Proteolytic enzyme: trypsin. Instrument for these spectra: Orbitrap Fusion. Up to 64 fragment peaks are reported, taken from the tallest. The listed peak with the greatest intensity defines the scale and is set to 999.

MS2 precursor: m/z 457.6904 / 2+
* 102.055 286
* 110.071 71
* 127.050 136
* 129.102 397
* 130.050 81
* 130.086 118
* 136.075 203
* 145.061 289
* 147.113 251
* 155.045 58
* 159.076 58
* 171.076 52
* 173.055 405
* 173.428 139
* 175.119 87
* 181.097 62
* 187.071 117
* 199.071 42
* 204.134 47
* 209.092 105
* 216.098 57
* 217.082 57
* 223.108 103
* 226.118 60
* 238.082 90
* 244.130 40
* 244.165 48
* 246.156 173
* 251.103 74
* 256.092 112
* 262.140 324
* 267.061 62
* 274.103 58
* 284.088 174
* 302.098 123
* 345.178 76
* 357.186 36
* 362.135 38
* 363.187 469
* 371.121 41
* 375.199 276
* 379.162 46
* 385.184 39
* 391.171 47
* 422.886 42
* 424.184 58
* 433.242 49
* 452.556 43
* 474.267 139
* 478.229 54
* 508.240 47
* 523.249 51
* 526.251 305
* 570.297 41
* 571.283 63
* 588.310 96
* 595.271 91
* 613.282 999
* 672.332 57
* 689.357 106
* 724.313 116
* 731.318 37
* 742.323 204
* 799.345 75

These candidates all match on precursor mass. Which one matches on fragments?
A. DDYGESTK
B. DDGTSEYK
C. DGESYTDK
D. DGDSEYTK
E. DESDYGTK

DGESYTDK, choice C. Counting the matched b and y ions gives 2 for A, 3 for B, 9 for C, 4 for D and 2 for E.

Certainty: 0.99
Matched peaks: y5+ = 613.282 | y3+ = 363.187 | b2+ = 173.055 | y1-H2O+ = 129.102 | y2+ = 262.140 | y4+ = 526.251 | a2+ = 145.061 | immonium E = 102.055 | y1+ = 147.113 | y6+ = 742.323 | immonium Y = 136.075 | b3-H2O+ = 284.088 | b3+ = 302.098 | y1-NH3+ = 130.086 | int. GE = 187.071 | y6-H2O+ = 724.313 | int. SY-CO = 223.108 | y5-H2O+ = 595.271 | y3-H2O+ = 345.178 | y7+ = 799.345 | int. SY = 251.103 | a3+ = 274.103 | b2-H2O+ = 155.045 | int. GE-CO = 159.076 | int. ES = 217.082 | y7-H2O++ = 391.171 | y4-H2O+ = 508.240 | int. ES-H2O = 199.071 | b4-H2O+ = 371.121 | y2-H2O+ = 244.130